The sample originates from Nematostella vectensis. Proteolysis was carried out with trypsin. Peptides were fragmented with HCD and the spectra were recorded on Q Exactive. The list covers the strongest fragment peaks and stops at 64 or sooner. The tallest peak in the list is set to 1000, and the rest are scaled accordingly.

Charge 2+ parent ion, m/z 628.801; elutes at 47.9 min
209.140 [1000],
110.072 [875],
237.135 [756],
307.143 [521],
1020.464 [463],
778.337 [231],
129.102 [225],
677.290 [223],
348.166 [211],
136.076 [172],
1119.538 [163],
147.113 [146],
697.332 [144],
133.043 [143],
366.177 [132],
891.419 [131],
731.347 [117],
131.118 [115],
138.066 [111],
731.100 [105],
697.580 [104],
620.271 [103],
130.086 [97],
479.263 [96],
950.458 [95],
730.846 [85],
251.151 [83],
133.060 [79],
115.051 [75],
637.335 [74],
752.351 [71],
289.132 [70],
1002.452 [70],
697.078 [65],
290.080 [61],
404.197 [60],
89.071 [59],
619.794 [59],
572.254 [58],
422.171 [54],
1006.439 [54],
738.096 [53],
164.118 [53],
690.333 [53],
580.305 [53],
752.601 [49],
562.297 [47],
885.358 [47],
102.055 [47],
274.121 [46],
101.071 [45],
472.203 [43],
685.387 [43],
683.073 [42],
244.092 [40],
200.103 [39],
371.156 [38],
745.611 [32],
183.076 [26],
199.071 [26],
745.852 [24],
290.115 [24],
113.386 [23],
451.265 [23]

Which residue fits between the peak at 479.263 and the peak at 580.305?
The separation is 101.042, consistent with threonine (T) at residue mass 101.048.

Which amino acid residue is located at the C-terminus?
Lysine, symbol K.

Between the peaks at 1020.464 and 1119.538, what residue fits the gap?
The interval measures 99.074 and matches valine (V), residue mass 99.068.

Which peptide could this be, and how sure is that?
HVEITGPTDC(cam)K [very strong, 99%]

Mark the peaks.
209.140 a2 | 110.072 H immonium | 237.135 b2 | 307.143 y2 | 1020.464 y9 | 778.337 y7 | 129.102 y1-H2O | 677.290 y6 | 348.166 b3-H2O | 1119.538 y10 | 147.113 y1 | 133.043 C(cam) immonium | 366.177 b3 | 891.419 y8 | 620.271 y5 | 130.086 y1-NH3 | 479.263 b4 | 950.458 b9 | 637.335 b6 | 289.132 y2-H2O | 1002.452 y9-H2O | 619.794 parent-H2O++ | 422.171 y3 | 580.305 b5 | 562.297 b5-H2O | 102.055 E immonium | 371.156 int(GPTD) | 290.115 y2-NH3 | 451.265 a4

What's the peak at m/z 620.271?
m/z 620.271 is assigned as y5, that is, the last 5 residues (PTDCK), charge 1+.

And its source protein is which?
Malate synthase (NEMVEDRAFT_v1g160432, A7RM90), residues 86 to 96.